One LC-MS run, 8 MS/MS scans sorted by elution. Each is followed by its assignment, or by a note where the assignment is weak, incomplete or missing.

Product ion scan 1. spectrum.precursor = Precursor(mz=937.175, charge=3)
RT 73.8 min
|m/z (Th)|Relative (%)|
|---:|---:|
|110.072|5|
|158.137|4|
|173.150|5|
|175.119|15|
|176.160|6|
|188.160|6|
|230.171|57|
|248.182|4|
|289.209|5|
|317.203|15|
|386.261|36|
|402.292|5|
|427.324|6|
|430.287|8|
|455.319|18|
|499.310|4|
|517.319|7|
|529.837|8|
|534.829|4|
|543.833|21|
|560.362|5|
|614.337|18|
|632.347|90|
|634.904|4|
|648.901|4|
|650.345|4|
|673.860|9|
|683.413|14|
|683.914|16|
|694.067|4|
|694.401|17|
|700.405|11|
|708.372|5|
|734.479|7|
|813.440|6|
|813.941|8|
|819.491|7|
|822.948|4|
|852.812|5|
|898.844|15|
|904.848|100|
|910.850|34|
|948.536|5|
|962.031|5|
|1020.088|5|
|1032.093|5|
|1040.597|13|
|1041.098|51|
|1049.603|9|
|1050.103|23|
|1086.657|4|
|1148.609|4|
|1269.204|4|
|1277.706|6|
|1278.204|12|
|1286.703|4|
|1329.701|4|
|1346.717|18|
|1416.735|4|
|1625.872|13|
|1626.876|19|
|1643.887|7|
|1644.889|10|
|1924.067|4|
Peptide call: [TMT6plex]-SLSDPK[TMT6plex]PLS[Phospho]PTAEESAK[TMT6plex]ER [99%]
Mods: a TMT 6/10/11-plex tag on the N-terminus, a TMT 6/10/11-plex tag on K6, phosphorylation on S9 and a TMT 6/10/11-plex tag on K17
Protein's organism: Mus musculus
Precursor neutral mass: 2808.503 Da
Peak identities: b4 (632.347) | tag ion (230.171) | b6(2+) (543.833) | y13-98 iso1 (1626.876) | y10 (1346.717) | b4-18 (614.337) | b9-98(2+) iso1 (683.914) | b1 (317.203) | y1 (175.119) | b9-98(2+) (683.413) | y13-98 (1625.872) | y15-98(2+) (1040.597) | b11-18 iso1 (1644.889) | y10(2+) (673.860) | b2 (430.287) | y13-98(2+) iso1 (813.941) | b11-18 (1643.887) | y5 (819.491) | b3 (517.319) | y13-98(2+) (813.440) | y11-98(2+) (708.372) | a2 (402.292) | a1 (289.209) | y6 (948.536) | b8(2+) (648.901) | b18-98(2+) (1269.204) | b6-18(2+) (534.829) | y8 (1148.609) | b3-18 (499.310) | b6 (1086.657)

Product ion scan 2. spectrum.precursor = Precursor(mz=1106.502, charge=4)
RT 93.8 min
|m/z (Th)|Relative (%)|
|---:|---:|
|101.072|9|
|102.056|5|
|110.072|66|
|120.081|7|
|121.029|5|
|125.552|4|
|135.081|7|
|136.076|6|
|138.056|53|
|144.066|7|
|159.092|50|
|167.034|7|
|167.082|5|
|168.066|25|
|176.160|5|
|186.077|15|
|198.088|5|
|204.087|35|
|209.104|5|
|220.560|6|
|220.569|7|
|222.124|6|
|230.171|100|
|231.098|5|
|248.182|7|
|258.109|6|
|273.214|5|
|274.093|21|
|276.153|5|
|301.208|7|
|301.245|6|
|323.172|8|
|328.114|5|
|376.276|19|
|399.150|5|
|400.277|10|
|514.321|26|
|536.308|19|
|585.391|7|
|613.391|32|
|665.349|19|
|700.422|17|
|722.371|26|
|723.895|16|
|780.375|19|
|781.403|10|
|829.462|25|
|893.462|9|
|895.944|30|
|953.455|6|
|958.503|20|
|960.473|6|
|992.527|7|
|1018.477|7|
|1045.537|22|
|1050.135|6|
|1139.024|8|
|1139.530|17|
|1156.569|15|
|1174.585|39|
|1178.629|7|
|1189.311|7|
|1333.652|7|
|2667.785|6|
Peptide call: [TMT6plex]-AVNVSEESEWTENS[Phospho]FQGGQEDGGDDK[TMT6plex]ETHGEC[Carbamidomethyl]K[TMT6plex] [55%] / [TMT6plex]-AVNVSEESEWT[Phospho]ENSFQGGQEDGGDDK[TMT6plex]ETHGEC[Carbamidomethyl]K[TMT6plex] [40%]
Positional isomers that this scan does not fully resolve.
Protein's organism: Mus musculus
Precursor neutral mass: 4421.979 Da
Peak identities for the leading candidate: tag ion (230.171) | immonium H (110.072) | immonium W (159.092) | b9 (1174.585) | b4 (613.391) | y12(2+) (895.944) | b3 (514.321) | y4 (722.371) | b6 (829.462) | b8 (1045.537) | b7 (958.503) | y1 (376.276) | y2 (536.308) | y3 (665.349) | y17(2+) iso1 (1139.530) | b5 (700.422) | y8(2+) (723.895) | b9-18 (1156.569) | y9(2+) (781.403) | b2 (400.277) | immonium Q (101.072) | y17(2+) (1139.024) | b1 (301.208) | a4 (585.391) | immonium F (120.081) | y6 (960.473) | y13(2+) (953.455) | int QE (258.109) | int TE (231.098) | immonium E (102.056) | a1 (273.214)

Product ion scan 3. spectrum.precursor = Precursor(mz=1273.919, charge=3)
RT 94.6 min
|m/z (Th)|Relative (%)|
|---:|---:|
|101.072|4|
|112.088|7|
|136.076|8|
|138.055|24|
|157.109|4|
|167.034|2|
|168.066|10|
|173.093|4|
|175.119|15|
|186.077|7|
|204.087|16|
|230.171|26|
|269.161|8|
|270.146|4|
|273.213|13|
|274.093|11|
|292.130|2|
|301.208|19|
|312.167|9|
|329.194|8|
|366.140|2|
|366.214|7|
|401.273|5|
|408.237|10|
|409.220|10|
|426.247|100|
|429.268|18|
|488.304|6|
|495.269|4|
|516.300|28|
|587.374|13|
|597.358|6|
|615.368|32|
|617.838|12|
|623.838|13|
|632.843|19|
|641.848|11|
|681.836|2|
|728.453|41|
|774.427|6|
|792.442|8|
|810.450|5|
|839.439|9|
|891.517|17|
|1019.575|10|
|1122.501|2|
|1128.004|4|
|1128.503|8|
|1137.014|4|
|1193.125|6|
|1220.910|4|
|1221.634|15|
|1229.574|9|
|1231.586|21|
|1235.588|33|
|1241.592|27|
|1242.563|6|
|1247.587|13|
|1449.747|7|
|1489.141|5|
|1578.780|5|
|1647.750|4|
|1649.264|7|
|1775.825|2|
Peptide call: [TMT6plex]-AQSVLYQSDLDESESC[Carbamidomethyl]TAEDGATSRPLSS[Phospho]PPGR [80%] / [TMT6plex]-AQSVLYQSDLDESESC[Carbamidomethyl]TAEDGATS[Phospho]RPLSSPPGR [5%]
Positional isomers that this scan does not fully resolve.
Protein's organism: Mus musculus
Precursor neutral mass: 3818.735 Da
Peak identities for the leading candidate: y4 (426.247) | b5 (728.453) | b4 (615.368) | b3 (516.300) | tag ion (230.171) | b1 (301.208) | y13-98(2+) (632.843) | b2 (429.268) | b6 (891.517) | b9 (1221.634) | y1 (175.119) | a4 (587.374) | a1 (273.213) | b7 (1019.575) | y4-17 (409.220) | y4-18 (408.237) | y3-17 (312.167) | immonium Y (136.076) | y3 (329.194) | y8-98 (792.442) | b11 (1449.747) | immonium R-17 (112.088) | b4-18 (597.358) | a3 (488.304) | a2 (401.273) | b12 (1578.780) | immonium Q (101.072) | y1-18 (157.109) | y5-98 (495.269) | y22-98(2+) (1137.014) | int TA (173.093) | y13(2+) (681.836) | int YQ (292.130)

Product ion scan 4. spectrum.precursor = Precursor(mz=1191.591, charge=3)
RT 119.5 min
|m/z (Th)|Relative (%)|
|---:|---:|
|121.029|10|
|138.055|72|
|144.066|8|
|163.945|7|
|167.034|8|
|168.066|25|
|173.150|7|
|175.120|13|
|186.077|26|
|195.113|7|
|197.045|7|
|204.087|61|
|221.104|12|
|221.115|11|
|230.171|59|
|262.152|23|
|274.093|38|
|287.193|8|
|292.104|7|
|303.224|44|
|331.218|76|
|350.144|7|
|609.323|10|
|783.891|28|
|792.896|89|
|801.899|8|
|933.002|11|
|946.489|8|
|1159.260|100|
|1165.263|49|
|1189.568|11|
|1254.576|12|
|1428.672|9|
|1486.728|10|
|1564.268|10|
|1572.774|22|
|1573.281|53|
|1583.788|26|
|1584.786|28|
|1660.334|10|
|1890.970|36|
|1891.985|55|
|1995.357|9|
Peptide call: [TMT6plex]-TPASSSETARPSNS[Phospho]PPLPPSLPLTGTAEEESR [55%] / [TMT6plex]-TPASSS[Phospho]ETARPSNSPPLPPSLPLTGTAEEESR [10%] / [TMT6plex]-TPASS[Phospho]SETARPSNSPPLPPSLPLTGTAEEESR [10%] / [TMT6plex]-TPAS[Phospho]SSETARPSNSPPLPPSLPLTGTAEEESR [10%] / none of these [15%]
Positional isomers that this scan does not fully resolve.
Protein's organism: Mus musculus
Precursor neutral mass: 3571.751 Da
Peak identities for the leading candidate: b14-98(2+) (792.896) | b1 (331.218) | tag ion (230.171) | b17-98 (1891.985) | y31-98(2+) iso1 (1573.281) | a1 (303.224) | y18 (1890.970) | b14-98 (1584.786) | y15-17(2+) (783.891) | y15 (1583.788) | y2 (262.152) | y31-98(2+) (1572.774) | y1 (175.120) | y11 (1189.568) | b10(2+) (609.323) | y14 (1486.728) | b17-98(2+) (946.489) | int PP (195.113)

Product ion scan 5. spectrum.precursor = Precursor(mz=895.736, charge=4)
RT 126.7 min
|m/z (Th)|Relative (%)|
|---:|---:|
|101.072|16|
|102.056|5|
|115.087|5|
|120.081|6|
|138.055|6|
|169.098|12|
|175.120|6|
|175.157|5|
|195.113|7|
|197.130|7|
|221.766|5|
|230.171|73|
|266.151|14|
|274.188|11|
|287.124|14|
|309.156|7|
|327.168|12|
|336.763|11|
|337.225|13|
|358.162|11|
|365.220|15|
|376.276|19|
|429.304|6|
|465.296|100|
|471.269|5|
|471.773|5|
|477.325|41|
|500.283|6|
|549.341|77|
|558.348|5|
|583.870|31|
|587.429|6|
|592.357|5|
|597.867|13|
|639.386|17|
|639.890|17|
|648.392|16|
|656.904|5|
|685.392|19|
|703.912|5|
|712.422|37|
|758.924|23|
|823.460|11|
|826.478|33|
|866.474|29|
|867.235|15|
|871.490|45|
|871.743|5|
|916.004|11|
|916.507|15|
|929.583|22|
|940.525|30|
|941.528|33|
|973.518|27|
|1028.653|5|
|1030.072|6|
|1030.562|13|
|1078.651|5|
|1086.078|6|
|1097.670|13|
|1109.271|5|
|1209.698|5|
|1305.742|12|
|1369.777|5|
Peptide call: [TMT6plex]-K[TMT6plex]LGGDVS[Phospho]PTQIDVSQFGSFK[TMT6plex]EDTK[TMT6plex] [98%]
Mods: a TMT 6/10/11-plex tag on the N-terminus, a TMT 6/10/11-plex tag on K1, phosphorylation on S7, a TMT 6/10/11-plex tag on K20 and a TMT 6/10/11-plex tag on K24
Protein's organism: Mus musculus
Precursor neutral mass: 3578.915 Da
Peak identities: b5(2+) (465.296) | b7-98(2+) (549.341) | tag ion (230.171) | y2 (477.325) | b10-98(2+) (712.422) | b12-98(2+) (826.478) | y11(2+) (866.474) | y13(2+) (973.518) | y9(2+) (758.924) | b5 (929.583) | y1 (376.276) | y8(2+) (685.392) | b9-98(2+) (648.392) | immonium Q (101.072) | y12(2+) iso1 (916.507) | b7-98 (1097.670) | b8-98(2+) (597.867) | int PTQ (327.168) | y12(2+) (916.004) | int PTQ-18 (309.156) | immonium F (120.081) | y14(2+) (1030.072) | b1 (587.429) | y3 (592.357) | b6 (1028.653) | y8 (1369.777) | immonium E (102.056) | y5 (1078.651)

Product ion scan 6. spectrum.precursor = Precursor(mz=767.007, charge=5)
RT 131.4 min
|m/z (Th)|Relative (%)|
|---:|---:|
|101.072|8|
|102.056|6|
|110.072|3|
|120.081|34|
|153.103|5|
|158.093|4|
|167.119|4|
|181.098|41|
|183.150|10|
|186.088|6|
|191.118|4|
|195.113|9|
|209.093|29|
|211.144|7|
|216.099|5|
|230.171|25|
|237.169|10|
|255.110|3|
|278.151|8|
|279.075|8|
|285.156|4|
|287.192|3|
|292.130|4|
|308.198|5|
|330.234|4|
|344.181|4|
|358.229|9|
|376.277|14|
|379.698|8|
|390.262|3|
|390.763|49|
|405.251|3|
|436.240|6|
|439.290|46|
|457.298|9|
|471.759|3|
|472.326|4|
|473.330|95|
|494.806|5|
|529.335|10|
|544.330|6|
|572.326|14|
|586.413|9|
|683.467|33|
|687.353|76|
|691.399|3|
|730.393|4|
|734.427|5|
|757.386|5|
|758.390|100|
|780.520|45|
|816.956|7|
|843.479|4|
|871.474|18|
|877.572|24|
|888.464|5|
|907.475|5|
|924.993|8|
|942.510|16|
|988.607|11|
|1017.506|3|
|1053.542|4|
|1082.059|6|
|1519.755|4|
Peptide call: [TMT6plex]-GAVDDAIAFGEK[TMT6plex]TDQEGLNASQPT[Phospho]PPPLPK[TMT6plex] [90%] / [TMT6plex]-GAVDDAIAFGEK[TMT6plex]TDQEGLNAS[Phospho]QPTPPPLPK[TMT6plex] [10%]
Positional isomers that this scan does not fully resolve.
Mods: a TMT 6/10/11-plex tag on the N-terminus, a TMT 6/10/11-plex tag on K12, phosphorylation on T24 and a TMT 6/10/11-plex tag on K30
Protein's organism: Mus musculus
Precursor neutral mass: 3829.999 Da
Peak identities for the leading candidate: b6 (758.390) | y2 (473.330) | b5 (687.353) | y5(2+) (390.763) | y6(2+) (439.290) | y5 (780.520) | immonium F (120.081) | y4 (683.467) | tag ion (230.171) | y6 (877.572) | b7 (871.474) | b8 (942.510) | b4 (572.326) | y1 (376.277) | int PL-28 (183.150) | y8-98(2+) (529.335) | y2(2+) (237.169) | b3 (457.298) | int PP (195.113) | b2 (358.229) | y3 (586.413) | b14(2+) (924.993) | immonium Q (101.072) | int PT[Phospho] (279.075) | b12(2+) (816.956) | int PL (211.144) | int NA (186.088) | b17(2+) (1082.059) | a4 (544.330) | immonium E (102.056) | int SQ (216.099) | int PPL (308.198) | a7 (843.479) | int NA-28 (158.093) | a6 (730.393) | a2 (330.234) | b16(2+) (1053.542) | int PP-28 (167.119) | int GLN (285.156) | int PPPL (405.251) | int FGEK[TMT6plex] (691.399) | b1 (287.192)

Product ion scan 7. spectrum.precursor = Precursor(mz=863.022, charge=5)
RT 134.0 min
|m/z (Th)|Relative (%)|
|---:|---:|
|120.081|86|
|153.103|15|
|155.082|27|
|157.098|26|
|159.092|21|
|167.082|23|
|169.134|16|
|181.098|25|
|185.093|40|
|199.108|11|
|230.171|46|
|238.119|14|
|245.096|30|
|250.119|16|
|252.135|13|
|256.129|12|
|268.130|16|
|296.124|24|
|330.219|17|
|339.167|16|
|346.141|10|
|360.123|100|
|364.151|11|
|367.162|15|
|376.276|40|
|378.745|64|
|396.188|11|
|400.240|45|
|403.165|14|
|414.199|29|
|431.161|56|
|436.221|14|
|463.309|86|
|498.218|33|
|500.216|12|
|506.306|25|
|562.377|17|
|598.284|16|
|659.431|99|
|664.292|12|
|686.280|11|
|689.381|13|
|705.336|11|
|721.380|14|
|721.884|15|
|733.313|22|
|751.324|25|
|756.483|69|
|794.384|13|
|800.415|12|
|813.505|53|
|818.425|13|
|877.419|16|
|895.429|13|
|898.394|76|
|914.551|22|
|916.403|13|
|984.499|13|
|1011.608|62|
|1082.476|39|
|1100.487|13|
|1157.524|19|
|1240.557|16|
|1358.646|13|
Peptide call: [TMT6plex]-TS[Phospho]PSSFPSPSTQPPGPSWTATFDTVPM[Oxidation]DAPTGPPVSK[TMT6plex] [85%] / [TMT6plex]-T[Phospho]SPSSFPSPSTQPPGPSWTATFDTVPM[Oxidation]DAPTGPPVSK[TMT6plex] [5%]
Positional isomers that this scan does not fully resolve.
Mods: a TMT 6/10/11-plex tag on the N-terminus, phosphorylation on S2, oxidation on M27 and a TMT 6/10/11-plex tag on K37
Protein's organism: Mus musculus
Precursor neutral mass: 4310.074 Da
Peak identities for the leading candidate: int PM[Oxidation]D (360.123) | y4 (659.431) | immonium F (120.081) | y2 (463.309) | b6-18 (898.394) | y5 (756.483) | y5(2+) (378.745) | y8 (1011.608) | int PM[Oxidation]DA (431.161) | y6 (813.505) | tag ion (230.171) | b2-98 (400.240) | int PS (185.093) | y1 (376.276) | b8-18 (1082.476) | b2 (498.218) | int PM[Oxidation] (245.096) | int PSTQ (414.199) | int PG (155.082) | int PS-28 (157.098) | int PT-18 (181.098) | y8(2+) (506.306) | b5-18 (751.324) | int PS-18 (167.082) | y7 (914.551) | immonium W (159.092) | y3 (562.377) | y4(2+) (330.219) | int PGPS (339.167) | int PSPSTQ (598.284) | y12(2+) iso1 (721.884) | int PPGPS (436.221) | int PTG-18 (238.119) | y12(2+) (721.380) | b8 (1100.487) | b6-98 (818.425) | y12-64(2+) (689.381) | b6 (916.403) | int PPG (252.135) | b4-18 (664.292) | int PTG (256.129) | int PT (199.108) | int TFD (364.151) | int TFD-18 (346.141)

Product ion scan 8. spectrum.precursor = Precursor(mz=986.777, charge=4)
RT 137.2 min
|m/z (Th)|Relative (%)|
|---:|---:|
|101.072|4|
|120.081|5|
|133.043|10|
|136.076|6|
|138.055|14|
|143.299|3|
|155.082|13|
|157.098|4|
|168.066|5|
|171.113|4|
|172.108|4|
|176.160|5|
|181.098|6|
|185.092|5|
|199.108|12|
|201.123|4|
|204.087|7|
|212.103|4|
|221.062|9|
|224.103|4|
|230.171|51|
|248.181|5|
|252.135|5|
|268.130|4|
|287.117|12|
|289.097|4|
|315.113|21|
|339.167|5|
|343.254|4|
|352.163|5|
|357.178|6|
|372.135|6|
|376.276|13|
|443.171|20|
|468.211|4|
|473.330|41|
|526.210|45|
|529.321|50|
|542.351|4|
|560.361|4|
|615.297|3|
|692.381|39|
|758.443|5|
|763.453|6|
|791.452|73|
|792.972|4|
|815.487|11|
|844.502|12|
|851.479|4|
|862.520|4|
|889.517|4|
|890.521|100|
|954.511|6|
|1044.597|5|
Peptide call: [TMT6plex]-LADYVVPGC[Carbamidomethyl]QTVLS[Phospho]PTASEPDTTLTK[TMT6plex]TSPK[TMT6plex] [40%] / [TMT6plex]-LADYVVPGC[Carbamidomethyl]QTVLSPTAS[Phospho]EPDTTLTK[TMT6plex]TSPK[TMT6plex] [10%] / [TMT6plex]-LADYVVPGC[Carbamidomethyl]QT[Phospho]VLSPTASEPDTTLTK[TMT6plex]TSPK[TMT6plex] [5%] / [TMT6plex]-LADYVVPGC[Carbamidomethyl]QTVLSPTASEPDT[Phospho]TLTK[TMT6plex]TSPK[TMT6plex] [5%] / none of these [40%]
Positional isomers that this scan does not fully resolve.
Precursor neutral mass: 3943.079 Da
Peak identities for the leading candidate: b6 (890.521) | b5 (791.452) | tag ion (230.171) | b3 (529.321) | y2 (473.330) | b4 (692.381) | int PGC[Carbamidomethyl] (315.113) | int PGC[Carbamidomethyl]Q (443.171) | int PG (155.082) | y1 (376.276) | int PT (199.108) | y11-17(2+) (815.487) | immonium C(cam) (133.043) | immonium Y (136.076) | a5 (763.453) | int PT-18 (181.098) | int PTAS (357.178) | int SP (185.092) | b8 (1044.597) | b1 (343.254) | y3 (560.361) | int TV (201.123) | a6 (862.520) | int SP-28 (157.098) | int PT-28 (171.113) | int C[Carbamidomethyl]Q (289.097) | immonium Q (101.072) | y3-18 (542.351)

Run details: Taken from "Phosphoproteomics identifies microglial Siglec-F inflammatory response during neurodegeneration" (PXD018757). Sample species: Mus musculus. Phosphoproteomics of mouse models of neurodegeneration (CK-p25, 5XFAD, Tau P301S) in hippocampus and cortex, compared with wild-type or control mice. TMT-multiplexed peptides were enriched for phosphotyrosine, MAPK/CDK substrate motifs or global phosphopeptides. Sample conditions: method: TMT labelled, phosphopeptide enrichment, LC-MS/MS. Protease: trypsin. MS2 fragmentation method: HCD.